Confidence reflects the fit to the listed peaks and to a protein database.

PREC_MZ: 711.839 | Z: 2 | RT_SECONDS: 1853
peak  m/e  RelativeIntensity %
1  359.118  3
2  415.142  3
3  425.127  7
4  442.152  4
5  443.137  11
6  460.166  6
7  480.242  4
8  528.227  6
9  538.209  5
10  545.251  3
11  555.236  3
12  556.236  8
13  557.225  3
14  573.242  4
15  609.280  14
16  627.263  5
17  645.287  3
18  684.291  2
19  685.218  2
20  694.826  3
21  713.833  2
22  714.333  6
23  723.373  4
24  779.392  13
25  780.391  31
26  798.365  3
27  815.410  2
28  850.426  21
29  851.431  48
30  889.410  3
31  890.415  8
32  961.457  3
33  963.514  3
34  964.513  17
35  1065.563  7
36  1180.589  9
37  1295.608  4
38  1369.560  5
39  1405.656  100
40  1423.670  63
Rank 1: QDDTIAGIEGEFK, 0.99
Formula: C61H95N15O24 | Share of listed intensity explained: 22% | Bonds covered: 6 of 12 | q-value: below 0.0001 | From protein: Uncharacterized protein (PDIGIT_LOCUS7175, A0A9W4UFV2) | Protein's organism: Periconia digitata | Measured neutral mass: 1421.663 Da | Order not shown by the fragments: Q1-D3, G7-I8, G10-K13
Annotated peaks: y4 = 480.242, y5 = 609.280, y7 = 779.392, y8 = 850.426, y9 = 963.514, b3 = 359.118, b4 = 460.166, b5 = 573.242, b4-H2O = 442.152, b4-NH3 = 443.137, b5-H2O = 555.236, b6-NH3 = 627.263, b7-NH3 = 684.291, a5 = 545.251

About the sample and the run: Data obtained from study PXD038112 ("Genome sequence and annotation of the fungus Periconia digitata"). Species sampled: Periconia digitata. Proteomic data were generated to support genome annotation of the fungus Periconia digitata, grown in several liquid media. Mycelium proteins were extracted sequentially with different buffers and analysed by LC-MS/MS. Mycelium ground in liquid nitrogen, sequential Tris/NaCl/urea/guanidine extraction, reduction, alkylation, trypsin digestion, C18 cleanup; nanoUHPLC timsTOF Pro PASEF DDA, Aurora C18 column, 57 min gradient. Experimental condition: strain: Y3 (CNCM I-4278); material: mycelium. The enzyme used for digestion was trypsin. What were the spectra measured on? timsTOF Pro.